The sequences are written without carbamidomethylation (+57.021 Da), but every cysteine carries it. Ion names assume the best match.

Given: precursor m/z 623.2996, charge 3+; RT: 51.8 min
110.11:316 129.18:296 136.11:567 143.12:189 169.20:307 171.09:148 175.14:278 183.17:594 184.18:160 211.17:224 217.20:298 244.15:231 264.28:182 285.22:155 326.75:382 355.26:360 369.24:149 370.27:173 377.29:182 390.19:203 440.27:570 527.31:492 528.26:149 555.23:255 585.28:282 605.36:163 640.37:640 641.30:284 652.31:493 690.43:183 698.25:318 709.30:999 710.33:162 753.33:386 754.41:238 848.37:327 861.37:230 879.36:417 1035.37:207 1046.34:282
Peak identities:
- 110.11: Imm-H
- 136.11: Imm-Y
- 175.14: y1
- 326.75: y6++
- 355.26: y7++
- 369.24: y3
- 440.27: y4 or y9++
- 555.23: y5
- 585.28: b5
- 652.31: y6
- 698.25: b6
- 709.30: y7
- 710.33: y7 13C
- 861.37: b7
- 879.36: y9
- 1046.34: b9
Call: GQHFDIYQGIGPDAGHR
Confidence in the match: 0.99
Modified residues: none | Formula: C82H118N26O25 | Calculated monoisotopic mass: 1866.8761 Da | Share of listed intensity explained: 49% | Bond coverage: 10 of 16 | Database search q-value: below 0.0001 | Observed mass: 1866.877 Da

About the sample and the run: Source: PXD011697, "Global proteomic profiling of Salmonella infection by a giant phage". The sample originates from Salmonella phage SPN3US. The sample: material: cells; medium: M9CA medium with glucose. The enzyme used for digestion was trypsin. Data were collected on Orbitrap Fusion Lumos. The fragment scans are low resolution (about ±0.5 m/z).